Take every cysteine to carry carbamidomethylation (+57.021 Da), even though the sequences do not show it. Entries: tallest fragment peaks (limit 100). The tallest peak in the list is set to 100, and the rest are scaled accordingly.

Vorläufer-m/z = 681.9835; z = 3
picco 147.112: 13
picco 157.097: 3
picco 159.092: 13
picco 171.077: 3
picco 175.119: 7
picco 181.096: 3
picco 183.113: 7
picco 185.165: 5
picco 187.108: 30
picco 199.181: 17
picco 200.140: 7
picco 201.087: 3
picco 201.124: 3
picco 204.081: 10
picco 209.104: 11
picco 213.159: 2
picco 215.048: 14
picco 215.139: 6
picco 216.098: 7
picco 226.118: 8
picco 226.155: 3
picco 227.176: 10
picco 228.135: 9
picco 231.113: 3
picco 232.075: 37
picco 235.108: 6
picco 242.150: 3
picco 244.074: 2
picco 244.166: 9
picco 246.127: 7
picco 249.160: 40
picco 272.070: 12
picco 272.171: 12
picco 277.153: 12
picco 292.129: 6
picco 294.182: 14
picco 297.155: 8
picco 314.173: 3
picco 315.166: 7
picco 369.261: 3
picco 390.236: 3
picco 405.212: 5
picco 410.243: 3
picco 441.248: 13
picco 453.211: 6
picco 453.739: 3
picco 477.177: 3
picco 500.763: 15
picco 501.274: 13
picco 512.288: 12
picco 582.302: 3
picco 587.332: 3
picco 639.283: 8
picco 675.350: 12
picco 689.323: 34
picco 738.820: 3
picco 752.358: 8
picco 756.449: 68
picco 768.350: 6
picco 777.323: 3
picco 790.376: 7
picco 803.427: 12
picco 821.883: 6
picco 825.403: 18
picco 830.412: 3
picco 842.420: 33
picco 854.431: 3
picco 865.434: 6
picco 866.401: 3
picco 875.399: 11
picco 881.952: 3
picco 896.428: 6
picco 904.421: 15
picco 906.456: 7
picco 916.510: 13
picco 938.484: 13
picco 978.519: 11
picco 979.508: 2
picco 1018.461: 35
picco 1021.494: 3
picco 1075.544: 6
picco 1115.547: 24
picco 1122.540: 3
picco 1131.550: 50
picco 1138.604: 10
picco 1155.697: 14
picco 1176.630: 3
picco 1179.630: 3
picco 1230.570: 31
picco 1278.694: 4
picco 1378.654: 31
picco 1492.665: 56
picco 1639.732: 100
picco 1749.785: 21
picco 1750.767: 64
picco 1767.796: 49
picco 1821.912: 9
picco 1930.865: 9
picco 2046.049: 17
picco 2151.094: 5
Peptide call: LYQFDFDDEDVRPTQR
Confidence: 99%
Mods: none | Elemental formula: C90H130N24O31 | Calculated monoisotopic mass: 2042.9334 Da | Mass error: -2.3 ppm | Matched intensity: 43% | Bond coverage: 11 of 15 | Taxon: Nematostella vectensis | Precursor neutral mass: 2042.929 Da
Fragment ions: 175.119 (y_1+) | 249.160 (a_2+) | 277.153 (b_2+) | 292.129 (internal YQ) | 405.212 (b_3+) | 500.763 (y_8++) | 501.274 (y_4+) | 689.323 (y_11++) | 756.449 (y_6+) | 875.399 (y_14-H2O++) | 1115.547 (y_9+) | 1230.570 (y_10+) | 1492.665 (y_12+) | 1639.732 (y_13+) | 1749.785 (y_14-H2O+) | 1750.767 (y_14-NH3+) | 1767.796 (y_14+) | 1930.865 (y_15+)

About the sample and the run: This one is from Nematostella vectensis. The protease here was trypsin. Analysis was carried out on Q Exactive. Fragments with a clear isotope pattern were recalculated as singly charged ions.